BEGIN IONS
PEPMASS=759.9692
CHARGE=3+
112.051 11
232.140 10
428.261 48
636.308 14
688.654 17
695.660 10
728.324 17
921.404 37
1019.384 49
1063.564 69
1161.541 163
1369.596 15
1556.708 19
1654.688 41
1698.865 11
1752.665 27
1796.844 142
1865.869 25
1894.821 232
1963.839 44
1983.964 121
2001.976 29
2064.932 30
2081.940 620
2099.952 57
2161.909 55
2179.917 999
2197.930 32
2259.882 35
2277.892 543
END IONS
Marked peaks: 232.14 (y2), 428.26 (y4), 1161.54 (y10), 1894.82 (y16), 1063.56 (y10-98), 1796.84 (y16-98), 1963.84 (y17-98), 636.31 (b6-98), 1019.38 (b9-98), 1369.60 (b12-98), 1752.67 (b15-98), 2277.89 (precursor)
Rank 1: SES(+79.97)PPRSES(+79.97)PPRSES(+79.97)PVGR
Reliability: 30%
Lower-ranked matches: S(+79.97)ESPPRSES(+79.97)PPRSES(+79.97)PVGR (30%); SES(+79.97)PPRSES(+79.97)PPRS(+79.97)ESPVGR (5%); S(+79.97)ESPPRSES(+79.97)PPRS(+79.97)ESPVGR (5%)
The fragments leave the site open.
Precursor neutral mass: 2276.886 Da

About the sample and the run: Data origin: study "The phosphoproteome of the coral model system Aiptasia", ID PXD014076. In terms of species, the sample is from Exaiptasia diaphana. Proteins were proteolysed with trypsin. Multiply charged fragments may be listed at their singly charged m/z, since the data were charge-deconvoluted.